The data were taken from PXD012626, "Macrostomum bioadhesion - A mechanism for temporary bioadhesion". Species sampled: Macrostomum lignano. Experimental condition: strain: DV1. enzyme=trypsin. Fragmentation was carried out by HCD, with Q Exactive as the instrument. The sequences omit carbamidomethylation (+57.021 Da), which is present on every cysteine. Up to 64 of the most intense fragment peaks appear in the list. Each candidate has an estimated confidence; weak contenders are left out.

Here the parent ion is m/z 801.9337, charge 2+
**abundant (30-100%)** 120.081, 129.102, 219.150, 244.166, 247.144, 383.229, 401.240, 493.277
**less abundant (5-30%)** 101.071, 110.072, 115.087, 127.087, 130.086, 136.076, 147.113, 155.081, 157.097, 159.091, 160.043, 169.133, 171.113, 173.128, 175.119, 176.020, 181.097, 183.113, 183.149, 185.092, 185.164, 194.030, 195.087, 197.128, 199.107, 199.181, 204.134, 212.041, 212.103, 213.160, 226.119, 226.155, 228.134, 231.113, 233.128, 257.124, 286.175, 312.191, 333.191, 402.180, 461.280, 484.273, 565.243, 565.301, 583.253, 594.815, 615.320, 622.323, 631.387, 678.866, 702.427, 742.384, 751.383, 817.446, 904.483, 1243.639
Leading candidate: FVIGGPQSDAGLTGRK [confident]
Monoisotopic mass: 1601.8526 Da
Intensity explained: 40%
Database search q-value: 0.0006
Order not fixed by the main ion series: F1-V2, P6-Q7, G11-L12, G14-R15
Fragment annotation:
mz,ion
219.150,a2
120.081,immonium F
247.144,b2
129.102,y1-H2O
702.427,y7
904.483,y9
622.323,y13^2
101.071,immonium Q
565.301,y11^2
1243.639,b13
147.113,y1
631.387,y6
678.866,y14^2
461.280,y4
228.134,int. IGG
130.086,y1-NH3
212.103,int. GGP
817.446,y8